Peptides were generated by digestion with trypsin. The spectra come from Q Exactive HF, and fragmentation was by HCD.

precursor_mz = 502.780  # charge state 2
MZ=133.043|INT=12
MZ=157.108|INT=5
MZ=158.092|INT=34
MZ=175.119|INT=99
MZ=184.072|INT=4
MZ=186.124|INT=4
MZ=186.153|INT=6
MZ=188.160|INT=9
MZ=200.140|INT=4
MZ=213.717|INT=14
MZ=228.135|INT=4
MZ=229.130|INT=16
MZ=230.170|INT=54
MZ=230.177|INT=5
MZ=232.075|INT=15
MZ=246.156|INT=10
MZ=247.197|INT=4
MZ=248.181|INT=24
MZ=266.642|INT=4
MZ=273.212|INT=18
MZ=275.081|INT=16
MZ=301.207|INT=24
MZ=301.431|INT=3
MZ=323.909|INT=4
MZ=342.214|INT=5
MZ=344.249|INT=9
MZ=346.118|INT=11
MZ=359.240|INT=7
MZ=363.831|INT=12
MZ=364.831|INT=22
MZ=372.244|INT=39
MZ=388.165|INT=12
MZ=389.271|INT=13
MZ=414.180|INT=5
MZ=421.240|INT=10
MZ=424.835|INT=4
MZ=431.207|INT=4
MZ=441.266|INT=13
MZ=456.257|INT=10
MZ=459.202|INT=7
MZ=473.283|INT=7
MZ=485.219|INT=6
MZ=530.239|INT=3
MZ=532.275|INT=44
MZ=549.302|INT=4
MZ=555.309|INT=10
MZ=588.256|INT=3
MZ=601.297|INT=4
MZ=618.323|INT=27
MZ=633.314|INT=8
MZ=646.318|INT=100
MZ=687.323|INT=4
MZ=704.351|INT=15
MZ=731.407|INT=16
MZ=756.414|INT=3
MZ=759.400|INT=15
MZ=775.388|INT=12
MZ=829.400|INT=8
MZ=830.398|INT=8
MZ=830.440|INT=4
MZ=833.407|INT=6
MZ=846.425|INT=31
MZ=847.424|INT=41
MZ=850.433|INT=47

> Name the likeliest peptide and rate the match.
(+229.16)-AAC(+57.02)NLAR [99%]

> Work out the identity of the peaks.
175.119: y1
246.156: y2
359.240: y3
473.283: y4
633.314: y5
704.351: y6
301.207: b1
372.244: b2
532.275: b3
646.318: b4
759.400: b5
830.440: b6
157.108: y1-H2O
158.092: y1-NH3
229.130: y2-NH3
342.214: y3-NH3
456.257: y4-NH3
687.323: y6-NH3
273.212: a1
344.249: a2
618.323: a4
731.407: a5
200.140: internal-NL-CO
228.135: internal-NL
232.075: internal-AC(+57.02)
275.081: internal-C(+57.02)N
346.118: internal-AC(+57.02)N
388.165: internal-C(+57.02)NL
459.202: internal-AC(+57.02)NL
133.043: Imm-C(cam)
230.170: intact tag

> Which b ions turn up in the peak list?
b1, b2, b3, b4, b5 and b6.

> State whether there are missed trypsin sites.
Missed cleavages: none.

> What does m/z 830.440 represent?
The peak at m/z 830.440 comes from b6, that is, the first 6 residues (AACNLA), charge 1+.

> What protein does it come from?
ATP-dependent 6-phosphofructokinase, platelet type (Pfkp, Q9WUA3), residues 109 to 115.